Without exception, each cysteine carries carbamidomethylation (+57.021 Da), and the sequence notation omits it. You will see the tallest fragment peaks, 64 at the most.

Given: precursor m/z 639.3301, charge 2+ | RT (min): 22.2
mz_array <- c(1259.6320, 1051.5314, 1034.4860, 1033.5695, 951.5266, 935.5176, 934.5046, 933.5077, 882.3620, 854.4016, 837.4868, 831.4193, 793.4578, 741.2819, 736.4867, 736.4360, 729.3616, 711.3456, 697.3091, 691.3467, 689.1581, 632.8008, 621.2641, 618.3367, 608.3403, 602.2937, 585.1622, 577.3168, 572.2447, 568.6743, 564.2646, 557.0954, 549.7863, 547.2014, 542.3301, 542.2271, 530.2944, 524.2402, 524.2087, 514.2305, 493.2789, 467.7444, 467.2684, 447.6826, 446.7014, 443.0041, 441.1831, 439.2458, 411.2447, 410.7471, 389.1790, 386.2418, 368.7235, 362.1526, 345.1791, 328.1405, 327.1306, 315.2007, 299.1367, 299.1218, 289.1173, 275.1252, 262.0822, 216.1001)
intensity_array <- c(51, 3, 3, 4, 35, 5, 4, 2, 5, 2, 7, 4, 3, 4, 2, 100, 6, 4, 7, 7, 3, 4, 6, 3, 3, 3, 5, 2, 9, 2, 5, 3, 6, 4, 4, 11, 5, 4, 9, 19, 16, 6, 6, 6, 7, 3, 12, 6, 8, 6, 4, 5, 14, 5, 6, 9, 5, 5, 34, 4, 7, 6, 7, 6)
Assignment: YYNTPPGVAAPK
Match probability: 99%
Modifications: none; Precursor mass error: +0.4 ppm; Bond coverage: 7 of 11; Protein's organism: Brucella abortus
Ions assigned: int(NT) = 216.10; a2 = 299.14; y3 = 315.20; b2 = 327.13; y8 2+ = 368.72; y4 = 386.24; b3 = 441.18; y10-H2O 2+ = 467.27; y10-NH3 2+ = 467.74; int(PPGVAA) = 493.28; a4 = 514.23; b4-H2O = 524.21; b4 = 542.23; y6 = 542.33; b5-H2O = 621.26; y8 = 736.44; y9 = 837.49; y10-H2O = 933.51; y10-NH3 = 934.50; y10 = 951.53; b10 = 1034.49

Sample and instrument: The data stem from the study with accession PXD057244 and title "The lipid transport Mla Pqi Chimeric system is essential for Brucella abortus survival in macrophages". The material is from Brucella abortus. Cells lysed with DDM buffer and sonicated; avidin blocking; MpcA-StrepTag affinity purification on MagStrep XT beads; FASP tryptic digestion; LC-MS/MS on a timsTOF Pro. Sample conditions: material: cell lysate; extract: Strep-tag affinity pull-down of MpcA (MagStrep XT beads). The sample was digested using trypsin. Instrument for these spectra: timsTOF Pro.